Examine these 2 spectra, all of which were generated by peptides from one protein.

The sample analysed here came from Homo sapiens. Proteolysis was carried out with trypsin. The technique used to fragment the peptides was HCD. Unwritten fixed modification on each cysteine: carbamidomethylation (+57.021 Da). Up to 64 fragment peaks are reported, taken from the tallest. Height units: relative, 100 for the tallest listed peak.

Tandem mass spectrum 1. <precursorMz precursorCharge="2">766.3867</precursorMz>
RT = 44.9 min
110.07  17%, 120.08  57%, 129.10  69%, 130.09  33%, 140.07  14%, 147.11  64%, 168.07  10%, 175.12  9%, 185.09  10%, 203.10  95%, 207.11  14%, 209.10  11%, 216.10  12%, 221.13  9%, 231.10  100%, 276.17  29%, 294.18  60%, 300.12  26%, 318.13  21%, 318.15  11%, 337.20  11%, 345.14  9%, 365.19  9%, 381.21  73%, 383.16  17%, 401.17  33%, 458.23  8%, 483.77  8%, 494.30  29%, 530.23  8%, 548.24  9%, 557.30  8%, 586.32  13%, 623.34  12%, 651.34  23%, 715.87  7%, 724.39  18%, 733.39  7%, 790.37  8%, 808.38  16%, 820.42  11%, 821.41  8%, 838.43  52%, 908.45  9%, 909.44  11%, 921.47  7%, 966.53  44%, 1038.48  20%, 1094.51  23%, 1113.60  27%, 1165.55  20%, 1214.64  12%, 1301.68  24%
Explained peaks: y1 +K = 147.11, y2 +F = 294.18, y3 +S = 381.21, y4 +I = 494.30, y5 +E = 623.34, y6 +T = 724.39, y7 +N = 838.43, y8 +K = 966.53, y8^2+ = 483.77, y9 +F = 1113.60, y9^2+ = 557.30, y10 +T = 1214.64, y11 +S = 1301.68, y11^2+ = 651.34, y12^2+ +E = 715.87, b2 +TE = 231.10, b3 +S = 318.13, b7 = 808.38, b9 +TE = 1038.48, y1-H2O = 129.10, y1-NH3 = 130.09, y2-H2O = 276.17, y7-H2O = 820.42, y7-NH3 = 821.41, b3-H2O = 300.12, b4-H2O = 401.17, b5-H2O = 548.24, b7-H2O = 790.37, a2 = 203.10, internal NT = 216.10, internal NTE = 345.14, internal NTEI = 458.23, imm(F) = 120.08
Peptide: TESTFKNTEISFK - firm, 99%

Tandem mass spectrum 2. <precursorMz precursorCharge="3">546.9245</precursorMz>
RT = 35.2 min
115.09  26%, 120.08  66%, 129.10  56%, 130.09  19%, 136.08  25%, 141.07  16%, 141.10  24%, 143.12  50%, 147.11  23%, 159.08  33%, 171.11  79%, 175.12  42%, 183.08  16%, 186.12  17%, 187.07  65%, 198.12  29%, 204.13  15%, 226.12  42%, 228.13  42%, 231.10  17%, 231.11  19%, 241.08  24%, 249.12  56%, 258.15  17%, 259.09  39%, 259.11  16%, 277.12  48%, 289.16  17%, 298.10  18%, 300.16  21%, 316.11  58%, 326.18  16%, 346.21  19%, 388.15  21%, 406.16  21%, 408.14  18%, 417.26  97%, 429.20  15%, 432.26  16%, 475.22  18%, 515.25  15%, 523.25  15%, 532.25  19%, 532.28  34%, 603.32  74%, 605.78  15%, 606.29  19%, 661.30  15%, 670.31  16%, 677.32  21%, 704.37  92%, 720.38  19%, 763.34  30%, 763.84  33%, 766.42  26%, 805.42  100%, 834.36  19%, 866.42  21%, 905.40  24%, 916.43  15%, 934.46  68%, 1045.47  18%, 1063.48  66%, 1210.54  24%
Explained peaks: y1 +K = 147.11, y3 +NR = 417.26, y4 +D = 532.28, y5 +A = 603.32, y6 +T = 704.37, y7 +T = 805.42, y8 +E = 934.46, y9^2+ +E = 532.25, y10^2+ +F = 605.78, y11^2+ +E = 670.31, y13^2+ +GQ(+0.98) = 763.34, b2 +LG = 171.11, b3 +Q(+0.98) = 300.16, b4 +E = 429.20, y1-H2O = 129.10, y1-NH3 = 130.09, y9-H2O^2+ = 523.25, y11-H2O^2+ = 661.30, a2 = 143.12, internal GQ(+0.98)-CO = 159.08, internal GQ(+0.98) = 187.07, internal ET = 231.10, internal Q(+0.98)E-H2O = 241.08, internal EF-CO = 249.12, internal Q(+0.98)E = 259.09, internal EF-H2O = 259.11, internal EF = 277.12, internal GQ(+0.98)E-H2O = 298.10, internal GQ(+0.98)E = 316.11, internal Q(+0.98)EF-H2O = 388.15, internal Q(+0.98)EF = 406.16, imm(F) = 120.08, y10^2+ 13C = 606.29, y13^2+ 13C = 763.84
Peptide: LGQ(+0.98)EFEETTADNRK - firm, 99%

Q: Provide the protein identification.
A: Myelin P2 protein (PMP2, P02689).

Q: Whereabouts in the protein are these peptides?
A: TESTFKNTEISFK (54-66), LGQEFEETTADNRK (67-80).

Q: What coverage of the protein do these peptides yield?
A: 27 of 132 residues, which is 20%.